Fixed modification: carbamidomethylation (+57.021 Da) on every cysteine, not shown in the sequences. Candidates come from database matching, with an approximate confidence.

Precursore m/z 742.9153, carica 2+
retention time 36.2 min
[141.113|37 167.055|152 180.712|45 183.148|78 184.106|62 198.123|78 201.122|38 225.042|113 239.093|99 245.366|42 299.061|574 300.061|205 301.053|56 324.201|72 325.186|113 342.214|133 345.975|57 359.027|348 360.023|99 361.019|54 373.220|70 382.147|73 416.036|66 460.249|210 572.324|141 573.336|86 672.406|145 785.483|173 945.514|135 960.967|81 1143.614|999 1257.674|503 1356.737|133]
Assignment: KVNPTCLVLSPTR
Reliability: 99%
Mods: only the fixed ones
Elemental formula: C64H113N19O19S
Theoretical neutral mass: 1483.8181 Da
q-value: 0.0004
Order not fixed by the main ion series: P4-T5, P11-R13
Matched peaks:
ion	m/z
int. LS	201.122
b3-H2O	324.201
b3-NH3	325.186
b3	342.214
y3	373.220
y4	460.249
y10++	572.324
y5	573.336
y6	672.406
y7	785.483
y8	945.514
y10	1143.614
y11	1257.674
y12	1356.737

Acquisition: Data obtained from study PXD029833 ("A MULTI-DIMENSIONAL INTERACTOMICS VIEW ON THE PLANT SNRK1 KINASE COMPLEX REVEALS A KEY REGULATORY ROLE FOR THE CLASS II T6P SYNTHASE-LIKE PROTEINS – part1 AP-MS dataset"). Source species: Arabidopsis thaliana. GSrhino tag affinity purification on IgG magnetic beads from total protein extracts (some with DSP cross-linking or digitonin, or TAP), on-bead or in-solution Trypsin/Lys-C digestion, label-free LC-MS/MS on LTQ Orbitrap Velos or Q Exactive. The protease here was trypsin.